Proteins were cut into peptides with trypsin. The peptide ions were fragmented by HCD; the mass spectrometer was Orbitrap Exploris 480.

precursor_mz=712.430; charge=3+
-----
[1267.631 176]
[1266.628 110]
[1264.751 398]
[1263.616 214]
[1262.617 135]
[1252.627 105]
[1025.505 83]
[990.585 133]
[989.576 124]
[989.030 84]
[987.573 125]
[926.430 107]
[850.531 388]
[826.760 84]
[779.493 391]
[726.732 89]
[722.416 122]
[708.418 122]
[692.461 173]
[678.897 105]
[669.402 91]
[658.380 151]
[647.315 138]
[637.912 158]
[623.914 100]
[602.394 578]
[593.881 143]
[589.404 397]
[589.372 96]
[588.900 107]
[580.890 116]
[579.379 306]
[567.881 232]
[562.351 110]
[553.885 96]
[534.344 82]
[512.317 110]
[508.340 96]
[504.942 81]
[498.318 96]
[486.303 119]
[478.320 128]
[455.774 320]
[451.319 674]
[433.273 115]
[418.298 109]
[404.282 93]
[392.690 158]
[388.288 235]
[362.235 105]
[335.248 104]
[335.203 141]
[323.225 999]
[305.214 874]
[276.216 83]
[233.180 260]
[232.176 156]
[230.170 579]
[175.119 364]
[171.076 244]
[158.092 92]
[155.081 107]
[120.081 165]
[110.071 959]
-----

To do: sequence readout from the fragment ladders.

The uncharged mass of the precursor at m/z 712.430 (3+) is 2134.268 Da.

The y series is read from the C-terminus and starts from water plus a proton (19.018):
y1 451.319: +432.301 = K(+304.21)
y2 579.379: +128.060 = Q
y3 692.461: +113.082 = L/I
y4 779.493: +87.032 = S
y5 850.531: +71.038 = A
Last y -> MH+ (whole peptide): 1284.74 = an unread stretch

We read the b series from the N-terminus, starting from a proton (1.007):
b1 433.273: +432.266 = Q with the terminal +304.21
b2 589.372: +156.099 = R

b 589.372 plus y 850.531 differs from the neutral mass plus two protons by 696.38 = an unread stretch

These singly charged ions give only part of the sequence: [+304.2071]-QR[696.38 Da]ASLQK[+304.2071]. Read L as L or I.

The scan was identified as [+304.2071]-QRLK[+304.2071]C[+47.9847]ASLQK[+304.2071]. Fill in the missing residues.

696.38: LK[+304.2071]C[+47.9847], 696.380 by calculation
Total: 2134.271 Da calculated, 2134.268 Da from the precursor.

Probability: 0.90
Annotation: {"y1": 451.319, "y2": 579.379, "y3": 692.461, "y4": 779.493, "y5": 850.531, "b1": 433.273, "b2": 589.372, "b4++": 567.881, "b6++": 678.897, "b7++": 722.416, "y2-NH3": 562.351, "y7-H2O++": 708.418, "whole tag": 305.214}